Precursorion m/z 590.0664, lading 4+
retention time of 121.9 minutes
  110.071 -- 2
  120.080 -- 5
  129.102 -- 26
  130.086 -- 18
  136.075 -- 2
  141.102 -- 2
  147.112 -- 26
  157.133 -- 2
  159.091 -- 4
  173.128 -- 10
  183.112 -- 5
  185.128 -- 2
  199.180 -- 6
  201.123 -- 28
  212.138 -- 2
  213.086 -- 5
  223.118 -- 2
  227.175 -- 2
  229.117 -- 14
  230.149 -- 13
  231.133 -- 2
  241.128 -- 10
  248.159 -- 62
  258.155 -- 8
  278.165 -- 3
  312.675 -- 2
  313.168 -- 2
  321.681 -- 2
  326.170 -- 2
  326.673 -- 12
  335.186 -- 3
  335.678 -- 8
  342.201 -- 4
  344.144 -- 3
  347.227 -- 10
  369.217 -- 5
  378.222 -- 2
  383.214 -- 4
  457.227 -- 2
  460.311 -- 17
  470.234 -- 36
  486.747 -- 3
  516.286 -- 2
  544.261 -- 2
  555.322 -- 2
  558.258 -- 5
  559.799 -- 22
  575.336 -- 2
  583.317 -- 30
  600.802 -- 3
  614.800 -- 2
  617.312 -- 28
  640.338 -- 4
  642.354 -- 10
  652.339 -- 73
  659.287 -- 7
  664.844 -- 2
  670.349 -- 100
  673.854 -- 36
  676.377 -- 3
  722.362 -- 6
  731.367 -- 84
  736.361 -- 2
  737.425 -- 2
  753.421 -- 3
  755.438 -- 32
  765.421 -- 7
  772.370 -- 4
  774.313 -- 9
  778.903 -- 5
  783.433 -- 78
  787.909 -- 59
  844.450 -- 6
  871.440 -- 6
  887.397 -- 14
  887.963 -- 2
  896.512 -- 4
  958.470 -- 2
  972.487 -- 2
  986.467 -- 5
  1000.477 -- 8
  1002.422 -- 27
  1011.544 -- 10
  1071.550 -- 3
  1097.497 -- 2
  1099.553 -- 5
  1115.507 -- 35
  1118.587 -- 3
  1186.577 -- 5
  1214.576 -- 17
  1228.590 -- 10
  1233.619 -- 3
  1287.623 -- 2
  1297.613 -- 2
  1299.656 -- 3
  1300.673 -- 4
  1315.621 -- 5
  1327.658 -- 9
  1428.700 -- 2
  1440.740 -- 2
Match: TRPDLSILDLDSGRGWDLVTK (high, 99%)
Calculated monoisotopic mass: 2356.2387 Da | Mass error: -0.9 ppm | Explained intensity: 78% | Cleavages seen: 15 of 20 | Observed mass: 2356.236 Da
Interpreted peaks: 129.102 = y1-18 | 130.086 = y1-17 | 147.112 = y1 | 159.091 = immonium W | 173.128 = internal LS-28 | 183.112 = internal LS-18 | 199.180 = internal IL-28 | 201.123 = internal LS | 213.086 = internal PD | 227.175 = internal IL | 229.117 = internal DL | 230.149 = y2-18 | 231.133 = y2-17 | 241.128 = b2-17 | 248.159 = y2 | 258.155 = b2 | 326.170 = internal PDL | 326.673 = b6-18^2 | 335.678 = b6^2 | 342.201 = internal ILD | 344.144 = internal DLD | 347.227 = y3 | 383.214 = b7-18^2 | 457.227 = internal LDLD | 460.311 = y4 | 470.234 = b4 | 516.286 = y9^2 | 555.322 = a5 | 559.799 = y10^2 | 575.336 = y5 | 583.317 = b5 | 617.312 = y11^2 | 642.354 = a6 | 652.339 = b6-18 | 664.844 = y12-18^2 | 670.349 = b6 | 673.854 = y12^2 | 722.362 = y13-18^2 | 731.367 = y13^2 | 755.438 = a7 | 765.421 = b7-18 | 778.903 = y14-18^2 | 783.433 = b7 | 787.909 = y14^2 | 844.450 = y15^2 | 887.963 = y16^2 | 896.512 = b8 | 1011.544 = b9 | 1118.587 = y10 | 1233.619 = y11

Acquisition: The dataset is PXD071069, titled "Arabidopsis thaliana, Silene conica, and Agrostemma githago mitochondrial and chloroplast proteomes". Recorded for this sample: organism: Arabidopsis thaliana; strain: Col-0; material: purified chloroplasts from rosette leaves; time: about 9 weeks after sowing; medium: potting mix, short day (10 h light); extract: PreOmics iST lysis, S-trap tryptic digest. Enzymatic digestion was performed using trypsin. The spectra come from Q Exactive HF, and fragmentation was by HCD.